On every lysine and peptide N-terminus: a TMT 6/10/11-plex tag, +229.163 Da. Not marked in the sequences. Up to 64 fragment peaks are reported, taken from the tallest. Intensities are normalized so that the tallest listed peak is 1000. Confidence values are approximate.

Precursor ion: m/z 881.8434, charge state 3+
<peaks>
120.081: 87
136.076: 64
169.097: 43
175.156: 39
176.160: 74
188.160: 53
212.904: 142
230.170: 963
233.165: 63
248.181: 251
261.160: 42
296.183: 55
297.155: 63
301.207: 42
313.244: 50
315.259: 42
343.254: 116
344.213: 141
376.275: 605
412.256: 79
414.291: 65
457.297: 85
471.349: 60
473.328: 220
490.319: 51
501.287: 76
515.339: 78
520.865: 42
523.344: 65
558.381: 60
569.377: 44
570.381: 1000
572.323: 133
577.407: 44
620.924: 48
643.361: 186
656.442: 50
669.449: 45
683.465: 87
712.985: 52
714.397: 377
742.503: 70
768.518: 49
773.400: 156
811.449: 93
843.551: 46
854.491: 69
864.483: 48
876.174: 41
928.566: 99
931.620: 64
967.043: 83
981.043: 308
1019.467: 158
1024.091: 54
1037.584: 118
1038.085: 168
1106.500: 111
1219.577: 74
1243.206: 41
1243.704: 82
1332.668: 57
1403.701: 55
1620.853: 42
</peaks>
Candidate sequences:
  NLNSDMDSILASLKIPPK, 99%
Precursor mass error: -7.6 ppm; Explained intensity: 59%; Backbone bonds with an ion: 14 of 17; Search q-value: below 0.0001; Residues whose order the peaks leave open: N3-D5, M6-D7
Fragment ions:
mz,ion
230.17,cleaved tag
344.21,b1
376.28,y1
457.30,b2
471.35,internal-LK
473.33,y2
520.87,y5(2+)
558.38,internal-SLK
570.38,y3
577.41,y6(2+)
620.92,y7(2+)
656.44,y8(2+)
683.47,y4
712.99,y9(2+)
773.40,b5
876.17,parent-NH3(3+)
981.04,b14(2+)
1019.47,b7
1037.58,b15(2+)
1038.09,b15(2+) M+1
1106.50,b8
1219.58,b9
1332.67,b10
1403.70,b11

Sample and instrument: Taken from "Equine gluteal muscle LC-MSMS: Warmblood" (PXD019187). Source species: Equus caballus. Sample details: strain: Warmblood; material: gluteus medius muscle; mixed groups: myofibrillar myopathy and control horses in one TMT10 set; extract: RIPA buffer protein extract, tryptic peptides. The protease here was trypsin. The data come from Q Exactive HF.